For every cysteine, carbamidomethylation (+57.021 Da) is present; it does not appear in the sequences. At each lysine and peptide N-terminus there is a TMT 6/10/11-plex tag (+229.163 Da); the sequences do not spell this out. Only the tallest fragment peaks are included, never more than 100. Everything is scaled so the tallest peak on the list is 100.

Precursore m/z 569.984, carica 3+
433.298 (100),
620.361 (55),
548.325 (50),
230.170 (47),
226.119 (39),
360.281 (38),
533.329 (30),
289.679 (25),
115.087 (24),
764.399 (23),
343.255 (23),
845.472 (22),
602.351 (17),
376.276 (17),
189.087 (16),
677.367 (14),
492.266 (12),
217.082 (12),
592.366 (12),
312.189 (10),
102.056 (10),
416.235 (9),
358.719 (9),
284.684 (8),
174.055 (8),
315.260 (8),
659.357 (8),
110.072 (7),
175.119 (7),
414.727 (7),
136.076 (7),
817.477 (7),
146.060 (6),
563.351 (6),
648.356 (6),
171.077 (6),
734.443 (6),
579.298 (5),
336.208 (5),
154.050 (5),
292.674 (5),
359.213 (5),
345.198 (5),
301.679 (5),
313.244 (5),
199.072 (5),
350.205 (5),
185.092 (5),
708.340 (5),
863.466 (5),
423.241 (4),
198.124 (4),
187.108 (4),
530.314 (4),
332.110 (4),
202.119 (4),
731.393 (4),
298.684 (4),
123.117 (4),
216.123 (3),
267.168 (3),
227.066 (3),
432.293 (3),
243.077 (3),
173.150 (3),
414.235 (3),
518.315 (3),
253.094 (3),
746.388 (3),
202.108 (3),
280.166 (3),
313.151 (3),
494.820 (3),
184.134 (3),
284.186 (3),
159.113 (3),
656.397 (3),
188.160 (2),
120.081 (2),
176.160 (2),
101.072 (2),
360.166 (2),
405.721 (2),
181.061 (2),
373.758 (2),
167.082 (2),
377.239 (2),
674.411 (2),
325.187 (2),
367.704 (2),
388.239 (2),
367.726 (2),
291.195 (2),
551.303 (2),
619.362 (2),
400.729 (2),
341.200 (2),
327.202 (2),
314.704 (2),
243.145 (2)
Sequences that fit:
1. LW(+3.99)SPQVSEDGK	probable, 90%
Modifications: oxidation to kynurenine on W2 | Theoretical neutral mass: 1706.9245 Da | Explained intensity: 61% | Backbone bonds with an ion: 9 of 10 | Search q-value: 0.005 | Source protein: PDZ and LIM domain protein 3 (Pdlim3, O70209) | Position in protein: 87-97 | Species: Mus musculus | Measured neutral mass: 1706.930 Da
Fragment matches: y1 = 376.276, y2 = 433.298, y3 = 548.325, y4 = 677.367, y5 = 764.399, y6 = 863.466, b1 = 343.255, b2 = 533.329, b3 = 620.361, b5 = 845.472, y3-H2O = 530.314, y4-H2O = 659.357, y5-H2O = 746.388, b3-H2O = 602.351, a1 = 315.260, a3 = 592.366, a5 = 817.477, VS-CO internal = 159.113, SP-H2O internal = 167.082, SP internal = 185.092, VS internal = 187.108, SE-CO internal = 189.087, PQ-CO internal = 198.124, SE-H2O internal = 199.072, SE internal = 217.082, PQ internal = 226.119, SPQ internal = 313.151, PQV internal = 325.187, SED internal = 332.110, Q immonium = 101.072, E immonium = 102.056, tag ion = 230.170

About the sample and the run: Material from Mus musculus was analysed. Digestion protease: trypsin. Fragmentation was carried out by HCD, with Q Exactive as the instrument.